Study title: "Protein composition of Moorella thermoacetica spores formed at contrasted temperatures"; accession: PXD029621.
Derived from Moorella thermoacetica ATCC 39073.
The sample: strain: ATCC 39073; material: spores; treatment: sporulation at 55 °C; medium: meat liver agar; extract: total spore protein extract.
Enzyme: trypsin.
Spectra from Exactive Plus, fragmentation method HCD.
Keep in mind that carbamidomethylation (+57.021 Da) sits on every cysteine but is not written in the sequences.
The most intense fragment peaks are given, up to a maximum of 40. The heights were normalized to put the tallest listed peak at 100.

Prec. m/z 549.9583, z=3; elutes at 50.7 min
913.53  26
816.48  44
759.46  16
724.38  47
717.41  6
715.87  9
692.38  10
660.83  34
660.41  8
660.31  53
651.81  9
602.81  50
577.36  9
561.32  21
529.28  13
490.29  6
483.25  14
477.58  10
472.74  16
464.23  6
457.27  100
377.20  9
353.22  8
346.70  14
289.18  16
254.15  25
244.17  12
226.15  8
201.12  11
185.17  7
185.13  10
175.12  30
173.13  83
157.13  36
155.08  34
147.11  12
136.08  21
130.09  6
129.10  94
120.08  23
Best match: SLKDFLHDDFVRR, probability 0.99
Modifications: none; Elemental formula: C74H114N22O21; Monoisotopic mass: 1646.8529 Da; Precursor mass error: +0.1 ppm; Species: Moorella thermoacetica
Identified fragments: 175.12 = y1; 577.36 = y4; 289.18 = y4(2+); 692.38 = y5; 346.70 = y5(2+); 472.74 = y7(2+); 529.28 = y8(2+); 602.81 = y9(2+); 724.38 = y11(2+); 483.25 = y11(3+); 201.12 = b2; 464.23 = y7-NH3(2+); 651.81 = y10-NH3(2+); 715.87 = y11-NH3(2+); 173.13 = a2; 120.08 = imm F
Looks chimeric with: ALPGVVALTEK (2+, m/z 549.33): 147.11 = y1; 185.13 = b2; 377.20 = y3; 490.29 = y4; 561.32 = y5; 759.46 = y7; 816.48 = y8; 913.53 = y9